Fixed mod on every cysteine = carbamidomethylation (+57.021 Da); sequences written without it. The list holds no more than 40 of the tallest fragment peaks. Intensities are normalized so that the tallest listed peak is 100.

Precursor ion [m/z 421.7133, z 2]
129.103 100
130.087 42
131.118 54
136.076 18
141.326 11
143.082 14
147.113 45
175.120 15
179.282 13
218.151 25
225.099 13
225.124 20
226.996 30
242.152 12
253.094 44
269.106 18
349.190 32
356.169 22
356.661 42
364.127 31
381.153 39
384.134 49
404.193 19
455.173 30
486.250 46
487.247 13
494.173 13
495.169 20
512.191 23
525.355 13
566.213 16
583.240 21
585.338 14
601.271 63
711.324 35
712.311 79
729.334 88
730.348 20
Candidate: IQDHMAK
Chance of being right: 99%
Modifications: none | Chemical formula: C35H59N11O11S | Theoretical neutral mass: 841.4116 Da | Precursor mass error: +0.5 ppm | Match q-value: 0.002 | From protein: Histone acetyltransferase KAT6A (KAT6A, Q92794) | Observed mass: 841.412 Da | Specificity: one end was not made by the enzyme
Peak annotations: 129.103 = y1-H2O | 729.334 = y6 | 712.311 = y6-NH3 | 601.271 = y5 | 384.134 = int(DHM) | 486.250 = y4 | 147.113 = y1 | 253.094 = int(DH) | 356.661 = y6-NH3++ | 130.087 = y1-NH3 | 381.153 = int(QDH) | 711.324 = y6-H2O | 349.190 = y3 | 455.173 = int(DHMA) | 218.151 = y2 | 512.191 = int(QDHM) | 356.169 = y6-H2O++ | 225.124 = b2-NH3 | 269.106 = int(HM) | 225.099 = int(DH-CO) | 242.152 = b2

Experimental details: Species sampled: Homo sapiens. Protein cleavage by trypsin. Instrument: Orbitrap Exploris 480 (fragmentation by HCD).